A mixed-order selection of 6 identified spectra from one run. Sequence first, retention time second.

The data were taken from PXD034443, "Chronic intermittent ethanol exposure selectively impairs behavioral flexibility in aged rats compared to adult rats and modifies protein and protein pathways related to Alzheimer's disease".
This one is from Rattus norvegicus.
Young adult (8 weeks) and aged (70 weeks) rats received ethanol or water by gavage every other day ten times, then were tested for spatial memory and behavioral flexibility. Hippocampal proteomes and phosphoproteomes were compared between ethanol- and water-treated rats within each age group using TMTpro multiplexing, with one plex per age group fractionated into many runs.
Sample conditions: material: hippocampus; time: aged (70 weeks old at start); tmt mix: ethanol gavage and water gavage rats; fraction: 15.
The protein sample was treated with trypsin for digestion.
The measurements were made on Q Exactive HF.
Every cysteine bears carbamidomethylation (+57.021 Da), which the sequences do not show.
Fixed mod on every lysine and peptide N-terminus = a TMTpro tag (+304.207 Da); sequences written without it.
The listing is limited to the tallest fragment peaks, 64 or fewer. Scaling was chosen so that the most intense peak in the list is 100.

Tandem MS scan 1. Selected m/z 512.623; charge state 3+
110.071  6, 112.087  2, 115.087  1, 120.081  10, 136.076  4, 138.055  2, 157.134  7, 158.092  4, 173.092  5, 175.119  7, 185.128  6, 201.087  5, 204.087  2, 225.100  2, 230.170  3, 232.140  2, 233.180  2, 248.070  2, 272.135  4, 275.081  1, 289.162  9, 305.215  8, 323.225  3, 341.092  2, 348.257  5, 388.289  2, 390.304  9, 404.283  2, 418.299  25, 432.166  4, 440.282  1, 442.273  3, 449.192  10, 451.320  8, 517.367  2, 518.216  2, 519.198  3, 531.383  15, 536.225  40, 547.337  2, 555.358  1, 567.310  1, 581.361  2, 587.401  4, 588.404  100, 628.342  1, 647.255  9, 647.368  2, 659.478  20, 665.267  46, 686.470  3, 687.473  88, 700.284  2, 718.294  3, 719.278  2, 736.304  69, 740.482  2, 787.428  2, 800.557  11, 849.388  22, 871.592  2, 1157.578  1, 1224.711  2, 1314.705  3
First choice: LLGVLAESCGGR (99%)
Peak assignments: {"y1": 175.12, "y2": 232.14, "y3": 289.16, "y4": 449.19, "y4^2": 225.10, "y5": 536.23, "y6": 665.27, "y7": 736.30, "y8": 849.39, "b1": 418.30, "b2": 531.38, "b3": 588.40, "b4": 687.47, "b5": 800.56, "b6": 871.59, "y1-17": 158.09, "y3-17": 272.14, "y4-17": 432.17, "y5-18": 518.22, "y5-17": 519.20, "y6-18": 647.26, "y7-18": 718.29, "y7-17": 719.28, "a1": 390.30, "a4": 659.48, "internal-LA-28": 157.13, "internal-AE-28": 173.09, "internal-LA": 185.13, "internal-AE": 201.09, "internal-SC": 248.07, "internal-CGG": 275.08, "immonium R-17": 112.09, "tag ion": 305.22}
RT (min): 77.5

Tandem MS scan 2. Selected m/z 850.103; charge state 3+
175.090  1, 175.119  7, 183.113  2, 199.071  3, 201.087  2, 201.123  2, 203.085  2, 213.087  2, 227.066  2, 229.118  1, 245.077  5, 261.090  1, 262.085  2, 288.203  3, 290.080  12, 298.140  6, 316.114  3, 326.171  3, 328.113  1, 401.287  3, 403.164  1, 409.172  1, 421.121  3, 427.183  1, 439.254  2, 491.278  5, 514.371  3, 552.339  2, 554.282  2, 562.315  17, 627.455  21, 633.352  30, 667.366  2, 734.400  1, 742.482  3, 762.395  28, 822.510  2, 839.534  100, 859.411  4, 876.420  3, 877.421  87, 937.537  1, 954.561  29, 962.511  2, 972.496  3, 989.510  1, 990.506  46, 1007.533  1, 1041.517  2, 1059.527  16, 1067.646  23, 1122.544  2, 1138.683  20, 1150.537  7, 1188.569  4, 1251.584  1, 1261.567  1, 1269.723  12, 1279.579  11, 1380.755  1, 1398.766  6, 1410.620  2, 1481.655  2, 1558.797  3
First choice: GEAAEDLCEMALDPDLLLLR (99%)
Peak assignments: {"y1": 175.12, "y2": 288.20, "y3": 401.29, "y4": 514.37, "y5": 627.46, "y6": 742.48, "y7": 839.53, "y8": 954.56, "y9": 1067.65, "y10": 1138.68, "y11": 1269.72, "y12": 1398.77, "y13": 1558.80, "b2": 491.28, "b3": 562.32, "b4": 633.35, "b5": 762.40, "b6": 877.42, "b7": 990.51, "b8": 1150.54, "b9": 1279.58, "b10": 1410.62, "b11": 1481.66, "y7-17": 822.51, "y8-17": 937.54, "y12-18": 1380.76, "b6-18": 859.41, "b7-18": 972.50, "b9-18": 1261.57, "a5": 734.40, "a7": 962.51, "a8": 1122.54, "a9": 1251.58, "internal-MA-28": 175.09, "internal-EA": 201.09, "internal-DL-28": 201.12, "internal-MA": 203.09, "internal-DP": 213.09, "internal-ED-18": 227.07, "internal-DL": 229.12, "internal-ED": 245.08, "internal-EM": 261.09, "internal-CE-28": 262.09, "internal-CE": 290.08, "internal-AED": 316.11, "internal-LDP": 326.17, "internal-DPD": 328.11, "internal-LCE": 403.16, "internal-CEM": 421.12, "internal-PDLL": 439.25, "internal-PDLLL": 552.34}
RT (min): 102.7

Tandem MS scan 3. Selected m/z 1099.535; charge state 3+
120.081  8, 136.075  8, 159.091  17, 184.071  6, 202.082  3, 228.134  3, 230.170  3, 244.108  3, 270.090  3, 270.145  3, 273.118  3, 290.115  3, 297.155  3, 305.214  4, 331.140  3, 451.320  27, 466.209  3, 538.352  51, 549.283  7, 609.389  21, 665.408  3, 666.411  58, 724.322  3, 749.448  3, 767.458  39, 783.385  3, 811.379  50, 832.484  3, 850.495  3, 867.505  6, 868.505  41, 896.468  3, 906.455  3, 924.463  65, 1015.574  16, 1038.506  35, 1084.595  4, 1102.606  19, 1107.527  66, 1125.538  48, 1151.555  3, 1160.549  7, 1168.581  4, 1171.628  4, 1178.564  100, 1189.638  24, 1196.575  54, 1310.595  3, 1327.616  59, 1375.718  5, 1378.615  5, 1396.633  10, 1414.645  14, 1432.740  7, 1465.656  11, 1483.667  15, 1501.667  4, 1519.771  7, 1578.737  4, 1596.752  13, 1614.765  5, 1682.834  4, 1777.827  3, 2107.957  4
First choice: EDDFLNSAMSSLYSGWSSFTTGASK (99%)
Peak assignments: {"y1": 451.32, "y2": 538.35, "y3": 609.39, "y4": 666.41, "y5": 767.46, "y6": 868.51, "y7": 1015.57, "y8": 1102.61, "y9": 1189.64, "y10": 1375.72, "y11": 1432.74, "y12": 1519.77, "y13": 1682.83, "b2": 549.28, "b4": 811.38, "b5": 924.46, "b6": 1038.51, "b7": 1125.54, "b8": 1196.58, "b9": 1327.62, "b10": 1414.65, "b11": 1501.67, "b12": 1614.77, "b13": 1777.83, "b16": 2107.96, "y5-18": 749.45, "y6-18": 850.50, "y8-18": 1084.60, "y9-18": 1171.63, "b5-18": 906.46, "b7-18": 1107.53, "b8-18": 1178.56, "b9-17": 1310.60, "b10-18": 1396.63, "b11-18": 1483.67, "b12-18": 1596.75, "a4": 783.39, "a5": 896.47, "a8": 1168.58, "internal-NS-18": 184.07, "internal-NS": 202.08, "internal-LN": 228.13, "internal-GW": 244.11, "internal-NSA": 273.12, "internal-SAM": 290.12, "internal-SGW": 331.14, "immonium F": 120.08, "immonium Y": 136.08, "immonium W": 159.09, "tag ion": 305.21}
RT (min): 104.8

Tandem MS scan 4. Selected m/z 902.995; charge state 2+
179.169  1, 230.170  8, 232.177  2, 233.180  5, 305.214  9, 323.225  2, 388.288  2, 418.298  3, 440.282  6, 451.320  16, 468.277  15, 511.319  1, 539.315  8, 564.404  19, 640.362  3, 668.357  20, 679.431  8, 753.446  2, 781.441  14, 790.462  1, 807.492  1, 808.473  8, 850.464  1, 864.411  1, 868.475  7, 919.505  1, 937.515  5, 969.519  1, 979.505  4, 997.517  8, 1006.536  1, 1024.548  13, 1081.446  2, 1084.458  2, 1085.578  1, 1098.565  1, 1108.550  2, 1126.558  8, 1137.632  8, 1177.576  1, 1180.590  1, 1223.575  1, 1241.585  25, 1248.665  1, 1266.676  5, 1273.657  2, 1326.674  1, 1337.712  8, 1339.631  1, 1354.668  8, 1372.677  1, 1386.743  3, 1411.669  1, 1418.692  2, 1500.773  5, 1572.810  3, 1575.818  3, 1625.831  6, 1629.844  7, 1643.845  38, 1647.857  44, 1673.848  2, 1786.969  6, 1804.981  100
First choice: YAELSEEDLK (99%)
Peak assignments: {"y1": 451.32, "y2": 564.40, "y3": 679.43, "y4": 808.47, "y5": 937.52, "y6": 1024.55, "y7": 1137.63, "y8": 1266.68, "y9": 1337.71, "b1": 468.28, "b2": 539.32, "b3": 668.36, "b4": 781.44, "b5": 868.48, "b6": 997.52, "b7": 1126.56, "b8": 1241.59, "b9": 1354.67, "y4-18": 790.46, "y5-18": 919.51, "y6-18": 1006.54, "y8-18": 1248.67, "b5-18": 850.46, "b6-18": 979.51, "b7-18": 1108.55, "b8-18": 1223.58, "a1": 440.28, "a2": 511.32, "a3": 640.36, "a4": 753.45, "a6": 969.52, "a7": 1098.57, "a9": 1326.67, "prec": 1804.98, "tag ion": 305.21}
RT (min): 63.6

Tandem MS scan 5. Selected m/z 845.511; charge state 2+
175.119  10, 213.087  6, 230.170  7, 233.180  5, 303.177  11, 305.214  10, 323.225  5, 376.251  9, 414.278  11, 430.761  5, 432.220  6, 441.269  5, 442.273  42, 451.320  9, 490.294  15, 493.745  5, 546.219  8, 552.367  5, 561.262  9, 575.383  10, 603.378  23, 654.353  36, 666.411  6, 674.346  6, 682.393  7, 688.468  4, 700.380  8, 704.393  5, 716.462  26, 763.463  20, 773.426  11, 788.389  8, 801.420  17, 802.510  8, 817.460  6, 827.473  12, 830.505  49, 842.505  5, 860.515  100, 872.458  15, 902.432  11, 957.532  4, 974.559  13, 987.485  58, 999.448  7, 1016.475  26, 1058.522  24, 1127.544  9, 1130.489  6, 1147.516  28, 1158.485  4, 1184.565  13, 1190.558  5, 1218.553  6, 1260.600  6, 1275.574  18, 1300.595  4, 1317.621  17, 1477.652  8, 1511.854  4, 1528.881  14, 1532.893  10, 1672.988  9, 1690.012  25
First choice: ANLLNPPNTK (99%)
Peak assignments: {"y1": 451.32, "y2": 552.37, "y3": 666.41, "y4": 763.46, "y5": 860.52, "y5^2": 430.76, "y6": 974.56, "b1": 376.25, "b2": 490.29, "b3": 603.38, "b4": 716.46, "b5": 830.51, "y5-18": 842.51, "y6-17": 957.53, "a3": 575.38, "a4": 688.47, "a5": 802.51, "prec": 1690.01, "tag ion": 305.21}
Probably mixed in: HPDFADACGLMNNNIEEQR, 3+, precursor 845.73. Ions: y1 175.12, y2 303.18, y3 432.22, y4 561.26, b3 654.35, y5 674.35, y6 788.39, b4 801.42, b5 872.46, y7 902.43, b6 987.49, y8 1016.48, b7 1058.52, y9 1147.52, b8 1218.55, y10 1260.60, b9 1275.57, y11 1317.62, y12 1477.65
RT (min): 58.1

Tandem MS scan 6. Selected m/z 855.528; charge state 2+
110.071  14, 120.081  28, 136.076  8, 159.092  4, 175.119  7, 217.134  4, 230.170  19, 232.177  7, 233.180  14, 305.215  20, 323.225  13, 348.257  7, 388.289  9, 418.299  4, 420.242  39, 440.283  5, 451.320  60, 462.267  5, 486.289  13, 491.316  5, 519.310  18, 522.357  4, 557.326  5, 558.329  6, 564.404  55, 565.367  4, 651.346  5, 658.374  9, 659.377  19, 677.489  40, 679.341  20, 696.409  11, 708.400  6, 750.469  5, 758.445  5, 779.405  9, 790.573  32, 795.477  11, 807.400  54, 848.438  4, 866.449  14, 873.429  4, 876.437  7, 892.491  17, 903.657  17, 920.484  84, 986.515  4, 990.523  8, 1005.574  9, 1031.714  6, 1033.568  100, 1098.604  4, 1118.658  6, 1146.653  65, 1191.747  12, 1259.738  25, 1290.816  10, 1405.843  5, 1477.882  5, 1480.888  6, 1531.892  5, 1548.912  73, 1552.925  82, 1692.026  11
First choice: DVCQLLILK (99%)
Peak assignments: {"y1": 451.32, "y2": 564.40, "y3": 677.49, "y4": 790.57, "y5": 903.66, "y6": 1031.71, "y7": 1191.75, "y8": 1290.82, "b1": 420.24, "b2": 519.31, "b3": 679.34, "b4": 807.40, "b5": 920.48, "b6": 1033.57, "b7": 1146.65, "b8": 1259.74, "a2": 491.32, "a3": 651.35, "a4": 779.41, "a5": 892.49, "a6": 1005.57, "a7": 1118.66, "tag ion": 305.22}
RT (min): 87.2